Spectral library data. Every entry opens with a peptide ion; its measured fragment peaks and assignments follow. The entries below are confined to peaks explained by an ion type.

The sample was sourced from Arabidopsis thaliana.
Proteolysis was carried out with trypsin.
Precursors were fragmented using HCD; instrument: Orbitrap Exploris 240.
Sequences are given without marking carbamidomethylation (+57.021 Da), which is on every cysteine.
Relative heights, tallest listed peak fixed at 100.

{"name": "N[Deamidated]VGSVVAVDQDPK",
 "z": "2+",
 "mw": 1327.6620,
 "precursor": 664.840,
 "peaks": [[129.10,14,"y1-H2O+"],[145.06,4,"internal GS"],[147.11,7,"y1+"],[171.11,6,"internal VA"],[187.11,100,"a2+"],[215.10,46,"b2+"],[226.16,7,"y2-H2O+"],[244.09,4,"internal DQ"],[244.13,7,"a3+"],[244.17,66,"y2+"],[272.13,19,"b3+"],[341.15,39,"b4-H2O+"],[359.16,13,"b4+"],[430.23,4,"a5+"],[440.22,23,"b5-H2O+"],[458.22,6,"b5+"],[470.22,5,"y4-NH3+"],[487.25,13,"y4+"],[602.28,19,"y5+"],[701.35,23,"y6+"],[772.39,55,"y7+"],[871.45,65,"y8+"],[970.52,15,"y9+"],[1057.55,8,"y10+"],[1114.58,27,"y11+"]]}
Confidence: 99%

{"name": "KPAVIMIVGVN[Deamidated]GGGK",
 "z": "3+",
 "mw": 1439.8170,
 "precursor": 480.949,
 "peaks": [[129.10,80,"y1-H2O+"],[130.09,18,"y1-NH3+"],[147.11,26,"y1+"],[204.13,14,"y2+"],[261.16,16,"y3+"],[318.18,41,"y4+"],[433.21,78,"y5+"],[509.35,38,"b5+"],[532.27,19,"y6+"],[589.30,100,"y7+"],[640.39,80,"b6+"],[688.36,39,"y8+"],[753.47,55,"b7+"]]}
Confidence: 99%

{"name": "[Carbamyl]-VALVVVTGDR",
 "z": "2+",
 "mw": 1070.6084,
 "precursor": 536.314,
 "peaks": [[115.09,47,"a1+"],[143.08,46,"b1+"],[175.12,40,"y1+"],[214.12,100,"b2+"],[327.20,42,"b3+"],[426.27,15,"b4+"],[547.28,20,"y5+"],[646.35,42,"y6+"],[745.42,21,"y7+"]]}
Confidence: 85%